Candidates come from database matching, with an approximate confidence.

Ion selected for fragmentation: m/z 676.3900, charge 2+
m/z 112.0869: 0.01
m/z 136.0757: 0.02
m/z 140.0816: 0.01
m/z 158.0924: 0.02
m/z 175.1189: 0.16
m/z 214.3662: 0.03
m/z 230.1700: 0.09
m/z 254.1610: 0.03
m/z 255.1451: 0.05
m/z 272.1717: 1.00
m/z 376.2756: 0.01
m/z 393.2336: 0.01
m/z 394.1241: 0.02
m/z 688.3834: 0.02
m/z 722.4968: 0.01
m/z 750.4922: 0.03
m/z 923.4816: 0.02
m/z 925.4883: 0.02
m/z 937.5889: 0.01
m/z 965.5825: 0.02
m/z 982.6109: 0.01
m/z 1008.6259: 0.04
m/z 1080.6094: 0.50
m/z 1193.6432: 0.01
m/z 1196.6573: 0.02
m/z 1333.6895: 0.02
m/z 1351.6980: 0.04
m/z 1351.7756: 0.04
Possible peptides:
1) (tmt)-YK(tmt)SQDPR | 95%
Molecular formula: C54[13C]8H100N14[15N]2O17 | Precursor error: -0.5 ppm | Bond coverage: 5 of 6 | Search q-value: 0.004 | Protein's organism: Homo sapiens | Measured neutral mass: 1350.765 Da
Fragment ions: y(1) +R (175.1189) | y(2) +P (272.1717) | b(1) +(tmt)-Y (393.2336) | b(2) +K(tmt) (750.4922) | b(4) +SQ (965.5825) | b(5) +D (1080.6094) | y(1)-NH3 (158.0924) | y(2)-H2O (254.1610) | y(2)-NH3 (255.1451) | a(2) (722.4968) | a(4) (937.5889) | prec (1351.7756) | internal K(tmt)SQD (688.3834) | immonium R-NH3 (112.0869) | immonium Y (136.0757) | tag ion (230.1700)

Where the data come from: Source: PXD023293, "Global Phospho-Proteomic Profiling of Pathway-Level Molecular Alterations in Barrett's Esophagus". Taxon: Homo sapiens. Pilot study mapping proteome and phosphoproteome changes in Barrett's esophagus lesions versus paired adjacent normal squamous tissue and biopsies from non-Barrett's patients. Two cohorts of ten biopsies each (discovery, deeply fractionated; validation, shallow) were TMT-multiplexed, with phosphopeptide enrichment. The sample: material: esophageal biopsy; multiplexed: Barrett's esophagus, paired adjacent normal and non-Barrett's control biopsies. Digestion protease: trypsin. Acquired on Q Exactive HF-X. Processing: isotope clusters collapsed and converted to charge 1; other peaks left as measured.